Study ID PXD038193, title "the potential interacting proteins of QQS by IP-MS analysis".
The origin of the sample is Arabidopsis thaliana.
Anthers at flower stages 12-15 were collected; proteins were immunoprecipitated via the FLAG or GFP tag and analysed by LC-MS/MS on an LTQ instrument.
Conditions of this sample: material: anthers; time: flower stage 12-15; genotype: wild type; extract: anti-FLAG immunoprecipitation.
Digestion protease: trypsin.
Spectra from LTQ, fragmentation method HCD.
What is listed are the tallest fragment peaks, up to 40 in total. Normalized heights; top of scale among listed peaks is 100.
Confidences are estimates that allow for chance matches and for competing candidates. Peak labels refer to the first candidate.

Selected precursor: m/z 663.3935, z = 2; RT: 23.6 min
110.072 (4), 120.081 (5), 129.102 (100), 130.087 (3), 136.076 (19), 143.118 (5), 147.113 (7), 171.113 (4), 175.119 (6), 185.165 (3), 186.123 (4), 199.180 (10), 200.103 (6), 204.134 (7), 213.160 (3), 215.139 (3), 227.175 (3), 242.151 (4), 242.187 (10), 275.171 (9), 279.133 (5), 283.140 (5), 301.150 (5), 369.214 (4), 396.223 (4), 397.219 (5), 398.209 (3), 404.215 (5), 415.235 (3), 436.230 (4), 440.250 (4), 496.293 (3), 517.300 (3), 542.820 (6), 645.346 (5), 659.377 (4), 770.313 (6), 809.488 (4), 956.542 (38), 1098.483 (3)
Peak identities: {"129.10": "y1-H2O+", "130.09": "y1-NH3+", "147.11": "y1+", "186.12": "y2-H2O+", "204.13": "y2+", "242.15": "b3+", "275.17": "y3+", "369.21": "int(PTVA)", "404.22": "y4+", "440.25": "int(PTVAA)", "517.30": "y5+", "542.82": "y11++", "659.38": "y7+", "809.49": "b9+", "956.54": "y10+"}
Plausible peptides:
1. AGLKPTVAAIEAGK (near certain, 99%)
Modified residues: none | Theoretical neutral mass: 1324.7715 Da | Measured neutral mass: 1324.772 Da | Cleavage: one end was not made by the enzyme | Order not shown by the fragments: A1-L3, P5-V7